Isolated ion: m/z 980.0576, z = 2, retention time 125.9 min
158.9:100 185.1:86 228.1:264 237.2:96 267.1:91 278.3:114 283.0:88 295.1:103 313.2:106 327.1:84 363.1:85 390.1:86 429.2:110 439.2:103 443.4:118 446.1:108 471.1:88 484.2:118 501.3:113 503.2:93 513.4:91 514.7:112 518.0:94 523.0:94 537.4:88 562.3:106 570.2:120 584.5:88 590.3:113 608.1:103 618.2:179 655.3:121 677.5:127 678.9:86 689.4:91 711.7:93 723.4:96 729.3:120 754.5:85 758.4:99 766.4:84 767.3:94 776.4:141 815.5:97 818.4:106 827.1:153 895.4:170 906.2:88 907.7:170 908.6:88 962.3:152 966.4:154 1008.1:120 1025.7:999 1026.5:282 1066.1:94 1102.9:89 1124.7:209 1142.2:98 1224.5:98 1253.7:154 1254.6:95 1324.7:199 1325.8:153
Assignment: FFLNLAEVPGIGSLIVNR
Estimated confidence: 0.99
PTMs: none | Elemental formula: C92H147N23O24 | Calculated mass: 1958.0989 Da | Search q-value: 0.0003 | Taxon: Solanum lycopersicum | Measured neutral mass: 1958.101 Da | Order not shown by the fragments: L3-L5, P9-I11, G12-L14, I15-R18
Ion assignments:
* 267.1 = a2
* 295.1 = b2
* 501.3 = y4
* 513.4 = y10++
* 689.4 = b6-NH3
* 758.4 = y7
* 818.4 = b7-NH3
* 1025.7 = y10
* 1026.5 = y10 isotope
* 1124.7 = y11
* 1253.7 = y12
* 1254.6 = y12 isotope
* 1324.7 = y13
* 1325.8 = y13 isotope

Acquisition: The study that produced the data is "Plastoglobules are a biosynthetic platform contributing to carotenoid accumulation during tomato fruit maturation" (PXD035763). The sample under study is from Solanum lycopersicum. Sample details: strain: Micro-Tom; material: fruit plastoglobules. Protease for the digest: trypsin. Acquisition instrument: Orbitrap Exploris 480. Expect fragment mass errors of up to 0.5 m/z.